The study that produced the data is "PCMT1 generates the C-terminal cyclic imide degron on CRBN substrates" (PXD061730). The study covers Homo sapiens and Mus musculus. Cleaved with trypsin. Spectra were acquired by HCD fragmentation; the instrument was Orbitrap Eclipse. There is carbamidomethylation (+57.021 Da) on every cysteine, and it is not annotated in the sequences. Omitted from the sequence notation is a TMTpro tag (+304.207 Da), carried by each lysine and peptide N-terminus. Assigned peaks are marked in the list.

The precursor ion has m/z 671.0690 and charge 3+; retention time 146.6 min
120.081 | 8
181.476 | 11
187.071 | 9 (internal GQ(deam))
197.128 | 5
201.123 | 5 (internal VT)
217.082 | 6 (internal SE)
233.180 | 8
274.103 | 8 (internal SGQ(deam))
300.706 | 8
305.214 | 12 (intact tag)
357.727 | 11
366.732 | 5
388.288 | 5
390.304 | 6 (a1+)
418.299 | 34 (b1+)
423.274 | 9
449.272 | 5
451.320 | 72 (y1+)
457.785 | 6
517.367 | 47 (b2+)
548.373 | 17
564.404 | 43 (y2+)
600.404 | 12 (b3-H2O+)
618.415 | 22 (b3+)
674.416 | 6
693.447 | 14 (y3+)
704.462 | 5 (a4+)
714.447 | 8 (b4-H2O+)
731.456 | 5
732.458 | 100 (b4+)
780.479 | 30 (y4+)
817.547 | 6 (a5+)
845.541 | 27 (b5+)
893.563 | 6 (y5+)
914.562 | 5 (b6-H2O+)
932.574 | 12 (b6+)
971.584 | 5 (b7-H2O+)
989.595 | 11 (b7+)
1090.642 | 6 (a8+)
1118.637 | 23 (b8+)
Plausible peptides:
#1 LVTNLSGQ(deam)LSELK (99%)
Error: -0.3 ppm | Intensity explained: 83% | Cleavages seen: 12 of 12 | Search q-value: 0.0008 | Measured neutral mass: 2010.185 Da | Order not fixed by the main ion series: none